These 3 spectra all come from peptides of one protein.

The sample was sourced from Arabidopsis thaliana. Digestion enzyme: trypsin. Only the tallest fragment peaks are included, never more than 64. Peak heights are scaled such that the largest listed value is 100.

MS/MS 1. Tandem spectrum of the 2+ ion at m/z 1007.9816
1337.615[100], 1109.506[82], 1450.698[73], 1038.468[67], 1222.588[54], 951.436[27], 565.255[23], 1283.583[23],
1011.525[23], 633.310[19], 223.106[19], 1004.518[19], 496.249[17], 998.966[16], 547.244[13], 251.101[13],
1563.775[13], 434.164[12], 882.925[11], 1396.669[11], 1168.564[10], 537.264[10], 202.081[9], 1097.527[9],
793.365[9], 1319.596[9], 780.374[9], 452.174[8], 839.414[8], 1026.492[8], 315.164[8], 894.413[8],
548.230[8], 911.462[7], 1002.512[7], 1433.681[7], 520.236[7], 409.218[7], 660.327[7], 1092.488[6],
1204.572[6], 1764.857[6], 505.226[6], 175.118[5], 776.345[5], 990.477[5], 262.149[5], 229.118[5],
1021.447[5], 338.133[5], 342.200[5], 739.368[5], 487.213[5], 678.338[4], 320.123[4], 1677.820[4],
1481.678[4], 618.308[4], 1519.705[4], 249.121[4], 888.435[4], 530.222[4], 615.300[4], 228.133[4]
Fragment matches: 1337.615 y12, 1109.506 y10, 1450.698 y13, 1038.468 y9, 1222.588 y11, 951.436 y8, 565.255 b5, 633.310 y5, 223.106 a2, 496.249 y4, 998.966 parent-H2O²⁺, 547.244 b5-H2O, 251.101 b2, 1563.775 y14, 434.164 b4-H2O, 882.925 y16²⁺, 537.264 a5, 202.081 internal-SN, 793.365 b7, 1319.596 y12-H2O, 780.374 y6, 452.174 b4, 839.414 y15²⁺, 315.164 internal-SNL, 894.413 y7, 548.230 b5-NH3, 1433.681 y13-NH3, 409.218 y3, 660.327 b6-H2O, 1092.488 y10-NH3, 1204.572 y11-H2O, 1764.857 y16, 175.118 y1, 776.345 b7-NH3, 262.149 y2, 229.118 internal-LD, 1021.447 y9-NH3, 338.133 b3, 342.200 internal-LLD, 678.338 b6, 320.123 b3-H2O, 1677.820 y15, 1519.705 b14, 888.435 b8-H2O, 615.300 y5-H2O, 228.133 internal-NL
First choice: SYSNLLDLASGNFHSFSR
ID confidence: 0.99

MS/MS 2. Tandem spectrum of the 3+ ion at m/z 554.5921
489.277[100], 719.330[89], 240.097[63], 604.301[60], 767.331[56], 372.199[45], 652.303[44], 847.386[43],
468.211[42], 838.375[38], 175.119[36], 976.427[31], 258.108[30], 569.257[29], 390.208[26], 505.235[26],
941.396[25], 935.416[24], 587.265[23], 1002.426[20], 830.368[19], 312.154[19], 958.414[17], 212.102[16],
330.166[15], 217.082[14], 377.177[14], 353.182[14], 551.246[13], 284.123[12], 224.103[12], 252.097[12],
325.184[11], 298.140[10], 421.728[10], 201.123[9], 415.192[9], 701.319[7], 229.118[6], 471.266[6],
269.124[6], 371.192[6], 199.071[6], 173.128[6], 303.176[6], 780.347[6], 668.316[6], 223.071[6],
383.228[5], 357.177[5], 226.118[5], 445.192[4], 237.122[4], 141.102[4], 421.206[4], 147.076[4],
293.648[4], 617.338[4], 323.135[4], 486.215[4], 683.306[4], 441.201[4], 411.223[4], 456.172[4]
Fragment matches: 489.277 y4, 719.330 y6, 240.097 b2-H2O, 604.301 y5, 372.199 y3-H2O, 847.386 y7, 468.211 b4-H2O, 175.119 y1, 976.427 y8, 258.108 b2, 569.257 b5-H2O, 390.208 y3, 587.265 b5, 830.368 y7-NH3, 312.154 internal-IDT-H2O, 958.414 y8-H2O, 330.166 internal-IDT, 217.082 internal-DT, 353.182 b3-H2O, 201.123 internal-TV, 415.192 y7-H2O²⁺, 701.319 y6-H2O, 229.118 internal-ID, 471.266 y4-H2O, 371.192 b3, 199.071 internal-DT-H2O, 173.128 internal-TV-CO, 303.176 y2, 668.316 b6-H2O, 357.177 internal-QID, 445.192 internal-DTVE, 293.648 y5-H2O²⁺, 486.215 b4
First choice: EQIDTVEQDDVSQR
ID confidence: 0.99

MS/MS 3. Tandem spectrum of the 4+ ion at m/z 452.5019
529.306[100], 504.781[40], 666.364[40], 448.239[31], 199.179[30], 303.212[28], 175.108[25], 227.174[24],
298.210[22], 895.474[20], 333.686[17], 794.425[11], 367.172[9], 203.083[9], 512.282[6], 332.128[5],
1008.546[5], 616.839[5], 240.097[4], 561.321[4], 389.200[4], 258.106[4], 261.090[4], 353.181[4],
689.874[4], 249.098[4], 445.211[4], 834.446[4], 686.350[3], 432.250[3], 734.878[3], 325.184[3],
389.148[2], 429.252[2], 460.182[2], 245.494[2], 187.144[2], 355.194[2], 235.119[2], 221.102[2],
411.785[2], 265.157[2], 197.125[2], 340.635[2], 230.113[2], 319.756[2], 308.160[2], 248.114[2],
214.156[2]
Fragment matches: 529.306 y4, 504.781 y8²⁺, 666.364 y5, 448.239 y7²⁺, 199.179 a2, 303.212 y2, 227.174 b2, 298.210 b3, 895.474 y7, 333.686 y5²⁺, 794.425 y6, 367.172 internal-TQH, 203.083 internal-AM, 512.282 y4-NH3, 332.128 internal-AME, 1008.546 y8, 616.839 y10-NH3²⁺, 240.097 internal-EQ-H2O, 561.321 y9²⁺, 389.200 y6-NH3²⁺, 258.106 internal-EQ, 261.090 internal-ME, 689.874 y11²⁺, 445.211 internal-LAME, 686.350 b6, 432.250 y3, 389.148 internal-MEQ, 429.252 b4, 460.182 internal-AMEQ, 355.194 internal-PEK, 235.119 internal-HP, 265.157 y4²⁺, 230.113 internal-TQ
First choice: LLAMEQLLTQHPEKR
ID confidence: 0.99

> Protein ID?
Alpha,alpha-trehalose-phosphate synthase [UDP-forming] 5 (TPS5, O23617).

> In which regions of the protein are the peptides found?
SYSNLLDLASGNFHSFSR (5-22), EQIDTVEQDDVSQR (112-125), LLAMEQLLTQHPEKR (353-367).

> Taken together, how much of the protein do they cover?
Of the 862 residues in the protein, the peptides cover 47, or 5%.